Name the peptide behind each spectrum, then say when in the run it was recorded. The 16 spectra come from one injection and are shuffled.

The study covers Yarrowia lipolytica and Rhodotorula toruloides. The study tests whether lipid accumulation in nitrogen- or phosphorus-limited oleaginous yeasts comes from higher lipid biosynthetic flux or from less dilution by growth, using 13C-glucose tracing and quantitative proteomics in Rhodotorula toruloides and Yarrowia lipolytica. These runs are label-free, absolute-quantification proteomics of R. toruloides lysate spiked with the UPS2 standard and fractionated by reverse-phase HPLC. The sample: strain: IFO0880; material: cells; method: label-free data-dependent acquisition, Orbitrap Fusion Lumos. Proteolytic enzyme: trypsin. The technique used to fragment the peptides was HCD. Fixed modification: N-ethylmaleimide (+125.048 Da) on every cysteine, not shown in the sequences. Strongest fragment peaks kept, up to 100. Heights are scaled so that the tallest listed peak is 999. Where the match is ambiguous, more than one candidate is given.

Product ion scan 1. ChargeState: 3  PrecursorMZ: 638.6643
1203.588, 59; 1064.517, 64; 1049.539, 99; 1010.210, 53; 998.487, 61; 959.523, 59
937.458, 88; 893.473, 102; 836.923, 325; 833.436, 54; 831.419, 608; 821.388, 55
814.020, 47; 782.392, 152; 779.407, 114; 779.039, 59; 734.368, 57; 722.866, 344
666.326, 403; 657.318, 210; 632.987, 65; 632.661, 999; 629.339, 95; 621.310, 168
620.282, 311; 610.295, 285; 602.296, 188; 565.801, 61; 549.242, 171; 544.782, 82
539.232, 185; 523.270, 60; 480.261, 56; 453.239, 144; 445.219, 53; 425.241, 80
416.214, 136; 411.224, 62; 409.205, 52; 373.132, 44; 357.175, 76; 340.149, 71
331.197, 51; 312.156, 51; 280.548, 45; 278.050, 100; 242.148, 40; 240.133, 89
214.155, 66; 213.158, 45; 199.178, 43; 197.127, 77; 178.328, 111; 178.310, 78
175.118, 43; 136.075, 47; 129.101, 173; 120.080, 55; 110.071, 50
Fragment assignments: y1 = 175.12; y6 = 734.37; y7 = 831.42; y7^2 = 416.21; y8 = 959.52; y8^2 = 480.26; y9^2 = 544.78; y10 = 1203.59; y10^2 = 602.30; y11^2 = 666.33; y12^2 = 722.87; y13^2 = 779.41; y14^2 = 836.92; b2 = 242.15; b3 = 357.18; y11-H2O^2 = 657.32; b3-NH3 = 340.15; b8-H2O = 937.46; a2 = 214.16; prec-H2O^3 = 632.66; prec-NH3^3 = 632.99
Rank 1: QLDLIQDEKPETSLER [99%]
Elution time: 53.4 minutes

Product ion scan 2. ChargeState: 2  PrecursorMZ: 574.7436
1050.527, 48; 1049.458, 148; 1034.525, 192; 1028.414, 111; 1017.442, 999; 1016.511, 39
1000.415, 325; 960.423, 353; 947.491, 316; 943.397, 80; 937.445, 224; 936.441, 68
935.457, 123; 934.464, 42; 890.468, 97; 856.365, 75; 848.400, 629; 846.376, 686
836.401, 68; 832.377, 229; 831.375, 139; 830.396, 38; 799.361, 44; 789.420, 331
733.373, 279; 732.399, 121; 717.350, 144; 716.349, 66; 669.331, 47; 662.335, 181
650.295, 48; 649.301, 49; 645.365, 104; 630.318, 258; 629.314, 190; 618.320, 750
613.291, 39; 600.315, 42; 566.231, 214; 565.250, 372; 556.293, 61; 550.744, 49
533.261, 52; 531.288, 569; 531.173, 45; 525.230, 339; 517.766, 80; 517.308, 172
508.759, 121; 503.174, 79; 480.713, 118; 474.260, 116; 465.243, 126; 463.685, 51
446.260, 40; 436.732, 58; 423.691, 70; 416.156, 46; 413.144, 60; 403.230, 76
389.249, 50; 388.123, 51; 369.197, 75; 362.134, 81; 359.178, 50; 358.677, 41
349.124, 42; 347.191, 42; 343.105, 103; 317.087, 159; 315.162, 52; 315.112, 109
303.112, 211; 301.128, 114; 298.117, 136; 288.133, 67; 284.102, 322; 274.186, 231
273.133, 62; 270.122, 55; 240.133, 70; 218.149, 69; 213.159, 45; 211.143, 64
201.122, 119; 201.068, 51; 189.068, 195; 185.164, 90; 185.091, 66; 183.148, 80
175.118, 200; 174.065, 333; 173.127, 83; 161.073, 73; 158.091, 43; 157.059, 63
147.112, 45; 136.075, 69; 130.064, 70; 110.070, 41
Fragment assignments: y1 = 175.12; y2 = 274.19; y3 = 403.23; y4 = 474.26; y5 = 531.29; y6 = 618.32; y7 = 846.38; y7^2 = 423.69; y8 = 960.42; y8^2 = 480.71; y9 = 1017.44; b2 = 189.07; b3 = 303.11; b4 = 531.17; y1-NH3 = 158.09; y6-H2O = 600.32; y8-NH3 = 943.40; y9-NH3 = 1000.42; a2 = 161.07; a4 = 503.17; prec-NH3^2 = 566.23
Rank 1: MGNCSGAEVR [99%]
Probable co-eluting peptide: LSGTGSQGATIR, 2+, precursor 574.31. Ions: b2 = 201.12; y3 = 389.25; y5 = 517.31; y6 = 645.37; y7 = 732.40; y8 = 789.42; y9 = 890.47; y10 = 947.49; y11 = 1034.53
Elution time: 29.0 minutes

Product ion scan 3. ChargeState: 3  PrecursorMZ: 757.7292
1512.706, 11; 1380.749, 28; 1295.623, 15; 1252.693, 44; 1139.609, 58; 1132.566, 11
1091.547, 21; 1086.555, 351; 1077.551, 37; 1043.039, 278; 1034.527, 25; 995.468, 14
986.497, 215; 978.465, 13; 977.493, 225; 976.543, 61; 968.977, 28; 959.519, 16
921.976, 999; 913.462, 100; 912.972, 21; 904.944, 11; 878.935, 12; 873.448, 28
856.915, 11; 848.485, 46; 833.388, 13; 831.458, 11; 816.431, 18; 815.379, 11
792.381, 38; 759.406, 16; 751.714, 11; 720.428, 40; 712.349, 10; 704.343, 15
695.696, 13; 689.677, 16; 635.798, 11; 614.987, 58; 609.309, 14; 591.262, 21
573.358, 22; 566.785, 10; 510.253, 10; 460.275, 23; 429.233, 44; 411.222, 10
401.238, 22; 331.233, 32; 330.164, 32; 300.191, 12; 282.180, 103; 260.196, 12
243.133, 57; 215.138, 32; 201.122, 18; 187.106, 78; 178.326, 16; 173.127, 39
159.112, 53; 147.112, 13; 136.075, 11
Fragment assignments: y1 = 147.11; y2 = 260.20; y3 = 331.23; y4 = 460.28; y5 = 573.36; y6 = 720.43; y7 = 848.49; y8 = 976.54; y9 = 1139.61; y10 = 1252.69; y11 = 1380.75; y12^2 = 759.41; y13^2 = 816.43; y14^2 = 873.45; y15^2 = 921.98; y16^2 = 986.50; y17^2 = 1043.04; y17^3 = 695.70; y18^2 = 1086.56; b2 = 187.11; b3 = 300.19; b4 = 429.23; b10 = 1132.57; b10^2 = 566.79; b11 = 1295.62; b12^2 = 712.35; y7-NH3 = 831.46; y8-NH3 = 959.52; y15-H2O^2 = 912.97; y15-NH3^2 = 913.46; y16-H2O^2 = 977.49; y17-NH3^2 = 1034.53; y18-H2O^2 = 1077.55; b3-H2O = 282.18; b4-H2O = 411.22; a2 = 159.11; a4 = 401.24; int. SI-CO = 173.13; int. SI = 201.12; int. IE-CO = 215.14; int. IE = 243.13; int. SIE = 330.16; int. PNNHQ = 591.26; int. PNNHQL = 704.34; imm Y = 136.08
Rank 1: VSIEPNNHQLYQQFLEALK [99%]
Elution time: 82.1 minutes

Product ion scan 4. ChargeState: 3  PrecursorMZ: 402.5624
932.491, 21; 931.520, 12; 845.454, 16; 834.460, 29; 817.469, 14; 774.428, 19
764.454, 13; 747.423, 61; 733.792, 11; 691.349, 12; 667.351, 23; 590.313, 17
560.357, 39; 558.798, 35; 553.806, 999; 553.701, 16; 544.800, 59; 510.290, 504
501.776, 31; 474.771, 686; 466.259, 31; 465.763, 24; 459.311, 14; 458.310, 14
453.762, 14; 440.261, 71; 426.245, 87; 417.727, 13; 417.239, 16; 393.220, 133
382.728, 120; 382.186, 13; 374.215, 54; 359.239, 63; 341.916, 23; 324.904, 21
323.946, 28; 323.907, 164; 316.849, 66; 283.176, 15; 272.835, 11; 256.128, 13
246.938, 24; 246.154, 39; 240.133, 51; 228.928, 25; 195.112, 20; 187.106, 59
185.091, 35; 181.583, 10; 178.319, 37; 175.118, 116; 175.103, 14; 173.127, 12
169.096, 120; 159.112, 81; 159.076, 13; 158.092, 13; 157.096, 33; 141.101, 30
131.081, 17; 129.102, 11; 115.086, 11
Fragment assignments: y1 = 175.12; y2 = 246.15; y4 = 440.26; y7 = 764.45; y7^2 = 382.73; y8^2 = 426.25; y9^2 = 474.77; y9^3 = 316.85; y10^2 = 510.29; y11^2 = 553.81; b2 = 187.11; y1-NH3 = 158.09; y7-NH3 = 747.42; y7-NH3^2 = 374.22; y8-NH3 = 834.46; y8-H2O^2 = 417.24; y9-H2O^2 = 465.76; y9-NH3^2 = 466.26; y10-NH3^2 = 501.78; y11-H2O^2 = 544.80; b2-H2O = 169.10; b3-H2O = 240.13; b9-H2O = 845.45; a2 = 159.11; int. SA-CO = 131.08; int. PS-CO = 157.10; int. SA = 159.08; int. PS = 185.09; int. PP = 195.11; int. SAP = 256.13
Rank 1: VSAPSPARPPAR [99%]
Elution time: 22.4 minutes

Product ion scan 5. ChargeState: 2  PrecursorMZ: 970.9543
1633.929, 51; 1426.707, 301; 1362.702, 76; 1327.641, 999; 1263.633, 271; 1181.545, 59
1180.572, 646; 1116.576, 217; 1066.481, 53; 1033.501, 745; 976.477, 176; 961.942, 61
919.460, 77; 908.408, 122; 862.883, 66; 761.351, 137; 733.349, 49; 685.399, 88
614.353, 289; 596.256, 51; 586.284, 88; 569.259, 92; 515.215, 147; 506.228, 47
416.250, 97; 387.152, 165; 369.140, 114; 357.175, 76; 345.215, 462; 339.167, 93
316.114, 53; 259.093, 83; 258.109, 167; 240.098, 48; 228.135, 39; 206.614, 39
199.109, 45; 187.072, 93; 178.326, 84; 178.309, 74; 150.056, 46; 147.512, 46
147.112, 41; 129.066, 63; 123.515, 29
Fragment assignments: y1 = 147.11; y3 = 345.22; y4 = 416.25; y6 = 614.35; y7 = 685.40; y9 = 919.46; y10 = 976.48; y11 = 1033.50; y12 = 1180.57; y13 = 1327.64; y14 = 1426.71; b2 = 129.07; b3 = 258.11; b4 = 387.15; b5 = 515.22; b7 = 761.35; b8 = 908.41; y12-CH4SO = 1116.58; y13-CH4SO = 1263.63; y14-CH4SO = 1362.70; b3-H2O = 240.10; b4-H2O = 369.14; a7 = 733.35; prec-H2O^2 = 961.94; int. GE = 187.07; int. PT = 199.11; int. QV = 228.14; int. EE = 259.09; int. GEE = 316.11; int. EQV-H2O = 339.17; int. EQV = 357.18
Rank 1: AGEEQVFFGGSM[+15.9949]APTAPTK [99%]
Elution time: 54.8 minutes

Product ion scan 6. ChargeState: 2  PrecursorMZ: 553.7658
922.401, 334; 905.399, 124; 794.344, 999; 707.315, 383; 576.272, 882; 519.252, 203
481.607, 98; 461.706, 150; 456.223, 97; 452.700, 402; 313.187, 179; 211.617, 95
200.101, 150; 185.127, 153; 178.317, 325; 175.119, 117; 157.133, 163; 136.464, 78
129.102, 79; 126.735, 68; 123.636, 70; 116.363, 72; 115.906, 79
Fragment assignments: y1 = 175.12; y5 = 519.25; y6 = 576.27; y7 = 707.32; y8 = 794.34; y9 = 922.40; y9^2 = 461.71; b2 = 185.13; b3 = 313.19; y9-H2O^2 = 452.70; a2 = 157.13; int. AQ = 200.10
Rank 1: LAQSMGSAADR [99%]
Elution time: 20.1 minutes

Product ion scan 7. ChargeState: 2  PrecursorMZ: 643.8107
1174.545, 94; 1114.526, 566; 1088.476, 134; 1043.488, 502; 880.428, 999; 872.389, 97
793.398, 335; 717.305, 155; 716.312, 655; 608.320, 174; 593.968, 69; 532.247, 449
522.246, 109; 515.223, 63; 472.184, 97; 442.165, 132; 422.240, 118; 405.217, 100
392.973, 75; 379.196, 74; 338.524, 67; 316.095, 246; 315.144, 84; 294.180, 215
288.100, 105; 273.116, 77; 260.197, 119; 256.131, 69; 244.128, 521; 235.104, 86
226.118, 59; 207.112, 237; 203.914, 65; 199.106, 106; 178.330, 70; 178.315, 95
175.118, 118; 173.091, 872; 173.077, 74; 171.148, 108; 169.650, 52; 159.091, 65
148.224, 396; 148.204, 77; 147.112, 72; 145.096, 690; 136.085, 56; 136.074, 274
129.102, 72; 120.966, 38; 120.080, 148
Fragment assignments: y1 = 147.11; y2 = 294.18; y3 = 422.24; y4 = 608.32; y6 = 793.40; y7 = 880.43; y8 = 1043.49; y8^2 = 522.25; y9 = 1114.53; b2 = 173.09; b3 = 244.13; y1-H2O = 129.10; y3-NH3 = 405.22; b3-H2O = 226.12; a2 = 145.10; int. SGQ = 273.12; int. QW = 315.14; imm F = 120.08; imm Y = 136.07; imm W = 159.09
Rank 1: TAAYSGQWQFK [99%]
Elution time: 48.1 minutes

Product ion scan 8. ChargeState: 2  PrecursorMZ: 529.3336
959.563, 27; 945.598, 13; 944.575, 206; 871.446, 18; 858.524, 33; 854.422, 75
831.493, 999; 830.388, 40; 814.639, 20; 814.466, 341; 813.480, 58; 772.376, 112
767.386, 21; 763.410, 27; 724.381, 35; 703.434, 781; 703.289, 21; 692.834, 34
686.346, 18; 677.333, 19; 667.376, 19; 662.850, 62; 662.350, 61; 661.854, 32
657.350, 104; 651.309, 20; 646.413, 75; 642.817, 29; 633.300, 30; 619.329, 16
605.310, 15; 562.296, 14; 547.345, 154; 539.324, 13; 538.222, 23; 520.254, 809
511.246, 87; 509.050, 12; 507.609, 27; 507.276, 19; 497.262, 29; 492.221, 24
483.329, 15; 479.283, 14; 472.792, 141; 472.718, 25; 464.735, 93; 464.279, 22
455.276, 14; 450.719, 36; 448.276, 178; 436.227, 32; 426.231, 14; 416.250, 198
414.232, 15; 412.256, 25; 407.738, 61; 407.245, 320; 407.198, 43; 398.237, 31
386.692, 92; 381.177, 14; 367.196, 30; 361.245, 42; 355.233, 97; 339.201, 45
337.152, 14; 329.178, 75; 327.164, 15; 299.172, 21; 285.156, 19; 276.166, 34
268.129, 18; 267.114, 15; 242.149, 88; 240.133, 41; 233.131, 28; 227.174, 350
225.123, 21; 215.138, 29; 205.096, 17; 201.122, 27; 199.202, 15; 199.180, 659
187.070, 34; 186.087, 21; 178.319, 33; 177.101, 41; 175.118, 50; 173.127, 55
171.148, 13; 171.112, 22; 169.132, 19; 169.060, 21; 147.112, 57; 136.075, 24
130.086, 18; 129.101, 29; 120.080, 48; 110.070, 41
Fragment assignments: y1 = 147.11; y3 = 361.25; y4 = 448.28; y5 = 547.35; y6 = 646.41; y7 = 703.43; y8 = 831.49; y8^2 = 416.25; y9 = 944.58; y9^2 = 472.79; b2 = 227.17; b3 = 355.23; b4 = 412.26; y1-H2O = 129.10; y1-NH3 = 130.09; y8-H2O = 813.48; y8-NH3 = 814.47; y8-H2O^2 = 407.25; y8-NH3^2 = 407.74; y9-NH3^2 = 464.28; a2 = 199.18; int. QG = 186.09; int. TL = 215.14; int. LQ = 242.15; int. QGV = 285.16; int. LQG = 299.17; int. LQGV = 398.24
Rank 1: ILQGVVSTLK [99%]
Elution time: 54.5 minutes

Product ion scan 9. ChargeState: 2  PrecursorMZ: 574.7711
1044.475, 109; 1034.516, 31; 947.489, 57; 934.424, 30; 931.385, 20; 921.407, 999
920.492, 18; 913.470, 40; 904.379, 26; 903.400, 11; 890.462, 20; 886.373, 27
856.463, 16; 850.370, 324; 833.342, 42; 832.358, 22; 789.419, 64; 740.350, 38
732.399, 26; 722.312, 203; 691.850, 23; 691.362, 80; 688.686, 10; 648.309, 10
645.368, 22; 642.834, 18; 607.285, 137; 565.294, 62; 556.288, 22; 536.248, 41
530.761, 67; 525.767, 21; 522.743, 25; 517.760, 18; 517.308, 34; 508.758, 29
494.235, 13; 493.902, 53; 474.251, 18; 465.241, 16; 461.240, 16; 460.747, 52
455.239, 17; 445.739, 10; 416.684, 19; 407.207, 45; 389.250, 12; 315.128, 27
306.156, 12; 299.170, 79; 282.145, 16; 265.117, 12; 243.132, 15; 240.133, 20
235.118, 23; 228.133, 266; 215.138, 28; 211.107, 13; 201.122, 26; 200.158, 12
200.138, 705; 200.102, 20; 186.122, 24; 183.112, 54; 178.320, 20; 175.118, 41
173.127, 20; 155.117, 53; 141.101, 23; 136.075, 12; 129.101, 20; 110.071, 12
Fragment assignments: y1 = 175.12; y2 = 306.16; y3 = 407.21; y4 = 536.25; y5 = 607.29; y6 = 722.31; y7 = 850.37; y8 = 921.41; b2 = 228.13; b3 = 299.17; y7-H2O = 832.36; y7-NH3 = 833.34; y7-H2O^2 = 416.68; y8-H2O = 903.40; y8-NH3 = 904.38; b2-NH3 = 211.11; b3-NH3 = 282.15; a2 = 200.14; int. AQ = 200.10; int. AQD = 315.13
Rank 1: NIAQDAETMR [99%]
Elution time: 33.8 minutes

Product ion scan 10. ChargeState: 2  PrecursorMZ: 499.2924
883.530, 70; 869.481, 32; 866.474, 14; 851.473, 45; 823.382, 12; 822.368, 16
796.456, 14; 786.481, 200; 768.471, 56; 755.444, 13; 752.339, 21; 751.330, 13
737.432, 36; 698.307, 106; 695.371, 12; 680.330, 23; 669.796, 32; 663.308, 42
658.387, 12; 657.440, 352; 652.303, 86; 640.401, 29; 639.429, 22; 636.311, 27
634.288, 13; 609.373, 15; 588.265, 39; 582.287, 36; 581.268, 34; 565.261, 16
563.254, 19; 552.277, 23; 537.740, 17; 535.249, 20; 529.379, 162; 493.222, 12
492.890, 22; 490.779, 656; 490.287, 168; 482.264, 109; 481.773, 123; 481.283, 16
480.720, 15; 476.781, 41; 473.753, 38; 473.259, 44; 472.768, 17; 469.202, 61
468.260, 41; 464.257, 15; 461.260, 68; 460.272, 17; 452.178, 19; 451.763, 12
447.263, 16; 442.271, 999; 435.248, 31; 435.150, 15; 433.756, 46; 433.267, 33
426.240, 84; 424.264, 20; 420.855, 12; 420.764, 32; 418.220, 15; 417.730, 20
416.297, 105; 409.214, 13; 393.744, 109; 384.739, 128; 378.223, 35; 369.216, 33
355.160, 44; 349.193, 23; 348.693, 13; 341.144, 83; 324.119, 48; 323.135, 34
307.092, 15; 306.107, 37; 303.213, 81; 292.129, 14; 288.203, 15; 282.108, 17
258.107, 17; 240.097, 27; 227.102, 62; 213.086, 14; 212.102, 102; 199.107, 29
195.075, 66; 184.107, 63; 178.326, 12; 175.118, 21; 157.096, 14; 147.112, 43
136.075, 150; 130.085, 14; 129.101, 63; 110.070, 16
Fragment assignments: y1 = 147.11; y2 = 303.21; y3 = 416.30; y4 = 529.38; y5 = 657.44; y6 = 786.48; y6^2 = 393.74; y7 = 883.53; y7^2 = 442.27; b2 = 212.10; b3 = 341.14; b4 = 469.20; b5 = 582.29; b6 = 695.37; b7 = 851.47; b7^2 = 426.24; y1-H2O = 129.10; y1-NH3 = 130.09; y6-H2O = 768.47; y6-H2O^2 = 384.74; y7-H2O^2 = 433.27; y7-NH3^2 = 433.76; b2-NH3 = 195.08; b3-H2O = 323.14; b3-NH3 = 324.12; b4-NH3 = 452.18; b5-NH3 = 565.26; b7-NH3^2 = 417.73; a2 = 184.11; prec-H2O^2 = 490.29; prec-NH3^2 = 490.78; int. PE-CO = 199.11; int. PE = 227.10; int. EQ-H2O = 240.10; int. EQ = 258.11; int. PEQ = 355.16; int. PEQIIR = 737.43
Rank 1: NPEQIIRK [99%]
Probable co-eluting peptide: VGYTGGHADSPNYR, 3+, precursor 498.56. Ions: b2 = 157.10; y1 = 175.12; b6 = 535.25; y5 = 636.31; y6 = 751.33; y7 = 822.37
Elution time: 21.6 minutes

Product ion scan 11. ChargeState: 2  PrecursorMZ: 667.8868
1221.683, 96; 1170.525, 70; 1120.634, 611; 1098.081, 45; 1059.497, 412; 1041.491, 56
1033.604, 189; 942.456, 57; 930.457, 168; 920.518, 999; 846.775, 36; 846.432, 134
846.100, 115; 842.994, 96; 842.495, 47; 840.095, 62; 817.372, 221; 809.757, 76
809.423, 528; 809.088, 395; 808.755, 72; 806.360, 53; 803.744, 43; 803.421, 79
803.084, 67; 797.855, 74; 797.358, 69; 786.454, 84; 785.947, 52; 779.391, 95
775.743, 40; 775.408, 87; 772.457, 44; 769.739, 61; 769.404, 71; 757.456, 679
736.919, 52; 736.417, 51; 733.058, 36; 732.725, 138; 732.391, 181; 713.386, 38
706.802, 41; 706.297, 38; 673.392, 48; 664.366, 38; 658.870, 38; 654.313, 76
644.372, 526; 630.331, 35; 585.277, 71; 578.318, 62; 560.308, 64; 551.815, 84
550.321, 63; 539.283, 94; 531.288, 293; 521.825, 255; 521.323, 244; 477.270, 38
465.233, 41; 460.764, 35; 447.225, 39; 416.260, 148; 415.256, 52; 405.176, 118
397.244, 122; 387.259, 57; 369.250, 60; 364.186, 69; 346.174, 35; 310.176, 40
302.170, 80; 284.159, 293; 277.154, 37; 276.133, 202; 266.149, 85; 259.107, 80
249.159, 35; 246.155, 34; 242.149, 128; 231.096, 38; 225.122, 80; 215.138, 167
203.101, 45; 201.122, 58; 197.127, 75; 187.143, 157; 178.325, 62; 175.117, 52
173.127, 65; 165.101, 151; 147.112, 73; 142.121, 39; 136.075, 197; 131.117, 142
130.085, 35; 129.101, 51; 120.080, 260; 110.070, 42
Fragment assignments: y1 = 175.12; y2 = 246.16; y4 = 416.26; y5 = 531.29; y6 = 644.37; y7 = 757.46; y8 = 920.52; y8^2 = 460.76; y9 = 1033.60; y10 = 1120.63; y11 = 1221.68; b2 = 215.14; b3 = 302.17; b4 = 415.26; b5 = 578.32; y10-H2O^2 = 551.82; b2-H2O = 197.13; b3-H2O = 284.16; b4-H2O = 397.24; b5-H2O = 560.31; b6-H2O = 673.39; a2 = 187.14; a4 = 387.26; a5 = 550.32; int. SL-CO = 173.13; int. SL = 201.12; int. AVA = 242.15; int. LY-CO = 249.16; int. LY = 277.15; int. SLY-H2O = 346.17; int. SLY = 364.19; int. TSLY = 465.23; int. SLYL = 477.27; imm Y = 136.08
Rank 1: LTSLYLIDAVAR [99%]
Elution time: 79.5 minutes

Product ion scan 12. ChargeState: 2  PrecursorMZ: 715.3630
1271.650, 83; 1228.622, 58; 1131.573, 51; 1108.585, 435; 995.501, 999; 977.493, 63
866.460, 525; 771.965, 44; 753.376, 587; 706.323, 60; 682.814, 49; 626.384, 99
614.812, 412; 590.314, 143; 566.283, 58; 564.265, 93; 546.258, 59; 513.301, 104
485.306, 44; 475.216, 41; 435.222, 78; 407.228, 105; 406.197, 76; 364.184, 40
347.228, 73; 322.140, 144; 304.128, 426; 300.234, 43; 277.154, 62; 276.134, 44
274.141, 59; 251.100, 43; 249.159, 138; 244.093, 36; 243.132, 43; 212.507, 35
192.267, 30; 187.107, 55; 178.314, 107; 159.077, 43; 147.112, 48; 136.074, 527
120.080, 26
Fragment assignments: y1 = 147.11; y3 = 347.23; y5 = 590.31; y6 = 753.38; y7 = 866.46; y8 = 995.50; y9 = 1108.59; y10 = 1271.65; b2 = 159.08; b3 = 322.14; b4 = 435.22; b5 = 564.27; y8-H2O = 977.49; b3-H2O = 304.13; b5-H2O = 546.26; a4 = 407.23; int. LE = 243.13; int. NE = 244.09; int. YL-CO = 249.16; int. SY = 251.10; int. YL = 277.15; int. SYL = 364.18; int. YLE = 406.20; imm Y = 136.07
Rank 1: ASYLEIYNESLK [99%]
Elution time: 62.6 minutes

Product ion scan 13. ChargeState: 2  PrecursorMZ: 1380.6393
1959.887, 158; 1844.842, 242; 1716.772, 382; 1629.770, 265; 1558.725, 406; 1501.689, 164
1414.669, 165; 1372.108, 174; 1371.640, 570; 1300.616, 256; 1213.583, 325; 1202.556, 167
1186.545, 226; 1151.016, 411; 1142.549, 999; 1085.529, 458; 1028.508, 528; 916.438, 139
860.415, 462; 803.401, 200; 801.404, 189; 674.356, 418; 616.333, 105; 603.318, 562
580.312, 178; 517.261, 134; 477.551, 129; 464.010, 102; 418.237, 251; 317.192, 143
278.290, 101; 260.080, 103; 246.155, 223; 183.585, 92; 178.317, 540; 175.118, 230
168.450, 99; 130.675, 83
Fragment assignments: y1 = 175.12; y2 = 246.16; y3 = 317.19; y4 = 418.24; y6 = 603.32; y7 = 674.36; y8 = 803.40; y9 = 860.42; y11 = 1028.51; y12 = 1085.53; y13 = 1142.55; y14 = 1213.58; y15 = 1300.62; y16 = 1414.67; y17 = 1501.69; y18 = 1558.73; y19 = 1629.77; y20 = 1716.77; y22 = 1844.84; y23 = 1959.89; y27^2 = 1151.02; y28^2 = 1186.55; b6 = 517.26; b7 = 616.33; b9 = 801.40; b10 = 916.44; b14 = 1202.56; prec-H2O^2 = 1371.64; prec-NH3^2 = 1372.11
Rank 1: TSSLAGVNADGASAGSNSAGGPAGEAGQTAAR [99%]
Elution time: 38.5 minutes

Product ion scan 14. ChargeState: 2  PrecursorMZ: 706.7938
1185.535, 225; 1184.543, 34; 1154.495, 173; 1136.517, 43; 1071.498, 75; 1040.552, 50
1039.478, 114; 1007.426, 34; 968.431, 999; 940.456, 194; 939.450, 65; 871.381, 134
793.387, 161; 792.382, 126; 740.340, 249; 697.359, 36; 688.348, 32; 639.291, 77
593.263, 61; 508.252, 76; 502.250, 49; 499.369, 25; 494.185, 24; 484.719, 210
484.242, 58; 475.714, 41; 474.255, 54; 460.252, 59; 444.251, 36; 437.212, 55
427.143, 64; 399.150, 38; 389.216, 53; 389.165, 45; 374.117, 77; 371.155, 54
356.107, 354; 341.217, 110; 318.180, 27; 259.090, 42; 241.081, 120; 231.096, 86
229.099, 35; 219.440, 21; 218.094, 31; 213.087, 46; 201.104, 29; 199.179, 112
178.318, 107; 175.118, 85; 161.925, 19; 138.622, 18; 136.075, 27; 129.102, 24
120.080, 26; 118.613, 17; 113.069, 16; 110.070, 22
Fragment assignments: y1 = 175.12; y3 = 437.21; y4 = 508.25; y5 = 639.29; y6 = 740.34; y7 = 871.38; y8 = 968.43; y8^2 = 484.72; y9 = 1039.48; y10 = 1154.50; b2 = 259.09; b3 = 374.12; y8-H2O^2 = 475.71; b2-H2O = 241.08; b3-H2O = 356.11; b4-H2O = 427.14; a2 = 231.10; int. PM-CO = 201.10; int. PM = 229.10; imm F = 120.08
Rank 1: EEDAPMTMAFDR [99%]
Elution time: 56.8 minutes

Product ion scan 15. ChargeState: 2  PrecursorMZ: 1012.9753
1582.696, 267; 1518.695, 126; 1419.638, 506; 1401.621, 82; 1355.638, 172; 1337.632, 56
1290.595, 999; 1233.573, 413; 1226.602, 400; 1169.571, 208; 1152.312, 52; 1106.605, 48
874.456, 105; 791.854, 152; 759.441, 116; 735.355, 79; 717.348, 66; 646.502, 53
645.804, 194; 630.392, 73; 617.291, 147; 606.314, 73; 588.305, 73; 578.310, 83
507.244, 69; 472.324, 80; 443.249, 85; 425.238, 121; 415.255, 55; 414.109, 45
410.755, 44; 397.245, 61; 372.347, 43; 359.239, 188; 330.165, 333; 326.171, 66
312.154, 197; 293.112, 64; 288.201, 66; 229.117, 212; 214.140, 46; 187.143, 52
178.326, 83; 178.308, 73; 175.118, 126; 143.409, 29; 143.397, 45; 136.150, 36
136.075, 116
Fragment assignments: y1 = 175.12; y2 = 288.20; y3 = 359.24; y4 = 472.32; y6 = 630.39; y7 = 759.44; y8 = 874.46; y11 = 1233.57; y11^2 = 617.29; y12 = 1290.60; y12^2 = 645.80; y13 = 1419.64; y14 = 1582.70; y14^2 = 791.85; b2 = 229.12; b3 = 330.17; b4 = 443.25; b5 = 606.31; b6 = 735.36; y11-CH4SO = 1169.57; y12-CH4SO = 1226.60; y13-CH4SO = 1355.64; y13-H2O = 1401.62; y14-CH4SO = 1518.70; b3-H2O = 312.15; b4-H2O = 425.24; b5-H2O = 588.31; b6-H2O = 717.35; a4 = 415.26; int. YE = 293.11; int. ETLY = 507.24; imm Y = 136.08
Rank 1: VETLYEGPM[+15.9949]DDESAIAIR [99%]
Elution time: 60.7 minutes

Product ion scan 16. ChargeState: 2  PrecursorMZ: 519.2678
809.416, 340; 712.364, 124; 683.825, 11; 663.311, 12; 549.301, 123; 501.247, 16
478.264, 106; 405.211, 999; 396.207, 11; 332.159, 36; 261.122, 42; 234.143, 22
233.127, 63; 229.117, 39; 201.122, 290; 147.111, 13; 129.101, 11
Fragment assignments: y1 = 147.11; y2 = 234.14; y4 = 478.26; y5 = 549.30; y6 = 712.36; y7 = 809.42; y7^2 = 405.21; b2 = 229.12; y1-H2O = 129.10; y7-H2O^2 = 396.21; a2 = 201.12; int. PY-CO = 233.13; int. PY = 261.12; int. PYA = 332.16; int. PYAPFS = 663.31
Rank 1: DIPYAPFSK [99%]
Elution time: 59.1 minutes